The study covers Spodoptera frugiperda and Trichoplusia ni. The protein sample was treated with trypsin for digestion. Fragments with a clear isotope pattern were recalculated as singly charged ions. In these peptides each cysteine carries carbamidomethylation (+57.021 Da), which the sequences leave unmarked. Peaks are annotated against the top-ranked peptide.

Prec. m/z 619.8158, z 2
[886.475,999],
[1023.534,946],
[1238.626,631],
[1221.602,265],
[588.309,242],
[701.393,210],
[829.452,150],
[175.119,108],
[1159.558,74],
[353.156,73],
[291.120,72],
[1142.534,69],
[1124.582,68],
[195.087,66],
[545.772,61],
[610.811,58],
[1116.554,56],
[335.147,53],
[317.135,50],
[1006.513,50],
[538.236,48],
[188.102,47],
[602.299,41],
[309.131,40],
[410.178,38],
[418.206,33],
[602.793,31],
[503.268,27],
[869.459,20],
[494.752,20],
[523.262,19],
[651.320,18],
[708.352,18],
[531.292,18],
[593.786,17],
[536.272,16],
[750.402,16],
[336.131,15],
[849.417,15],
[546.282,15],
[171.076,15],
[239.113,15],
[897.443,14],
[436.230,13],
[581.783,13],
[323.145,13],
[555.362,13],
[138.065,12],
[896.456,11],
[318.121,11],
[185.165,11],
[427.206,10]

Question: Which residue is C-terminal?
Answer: R, that is, arginine.

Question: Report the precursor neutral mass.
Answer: Take the m/z, subtract 1.00728, multiply what remains by 2, and you get 1237.617 Da.

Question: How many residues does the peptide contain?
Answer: Residue count: 11.

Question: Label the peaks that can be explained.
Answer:
| m/z | ion |
|---|---|
| 175.119 | y1 |
| 418.206 | y3 |
| 531.292 | y4 |
| 588.309 | y5 |
| 701.393 | y6 |
| 829.452 | y7 |
| 886.475 | y8 |
| 1023.534 | y9 |
| 1124.582 | y10 |
| 353.156 | b3 |
| 410.178 | b4 |
| 538.236 | b5 |
| 651.320 | b6 |
| 1006.513 | y9-NH3 |
| 503.268 | y9-H2O++ |
| 335.147 | b3-H2O |
| 336.131 | b3-NH3 |
| 188.102 | a2 |
| 610.811 | precursor-H2O++ |
| 1238.626 | precursor |
| 195.087 | int HG |
| 239.113 | int TH |
| 323.145 | int HGQ |
| 436.230 | int HGQL |

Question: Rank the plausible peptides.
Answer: NTHGQLGLQDR
P(correct): 99%

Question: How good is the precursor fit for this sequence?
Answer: Against the calculated m/z of 619.8154, the error is +0.6 ppm.